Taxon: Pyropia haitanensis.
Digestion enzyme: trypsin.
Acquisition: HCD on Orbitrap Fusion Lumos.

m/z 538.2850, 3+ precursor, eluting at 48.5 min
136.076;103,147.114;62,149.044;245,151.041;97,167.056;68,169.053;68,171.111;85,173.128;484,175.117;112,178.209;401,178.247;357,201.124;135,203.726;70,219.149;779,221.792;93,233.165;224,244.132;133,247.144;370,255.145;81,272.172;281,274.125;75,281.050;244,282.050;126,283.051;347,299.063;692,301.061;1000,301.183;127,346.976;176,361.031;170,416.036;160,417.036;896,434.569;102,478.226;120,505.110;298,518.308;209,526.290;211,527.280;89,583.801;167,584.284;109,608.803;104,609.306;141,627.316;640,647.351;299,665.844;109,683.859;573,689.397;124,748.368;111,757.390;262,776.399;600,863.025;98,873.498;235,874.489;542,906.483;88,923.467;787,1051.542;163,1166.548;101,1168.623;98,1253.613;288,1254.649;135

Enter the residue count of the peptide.
Residues: 13.

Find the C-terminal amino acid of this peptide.
Residue: arginine (R).

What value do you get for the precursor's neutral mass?
It is 1611.833 Da, since (m/z − 1.00728) × 3 gives that value.

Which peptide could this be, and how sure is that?
VFISDKFEEFVPR (confidence 0.99)

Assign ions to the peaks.
175.117	y1
219.149	a2
247.144	b2
255.145	y2-NH3
272.172	y2
518.308	y4
526.290	y8++
583.801	y9++
627.316	y10++
647.351	y5
683.859	y11++
748.368	y12-H2O++
757.390	y12++
776.399	y6
923.467	y7
1051.542	y8
1253.613	y10

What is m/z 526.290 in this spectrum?
Peak at m/z 526.290, assigned y8++: the last 8 residues (KFEEFVPR), charge 2+.

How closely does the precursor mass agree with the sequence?
The m/z calculates to 538.2838, so the error is +2.2 ppm.

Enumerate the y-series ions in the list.
y1, y2, y4, y5, y6, y7, y8, y9, y10, y11 and y12.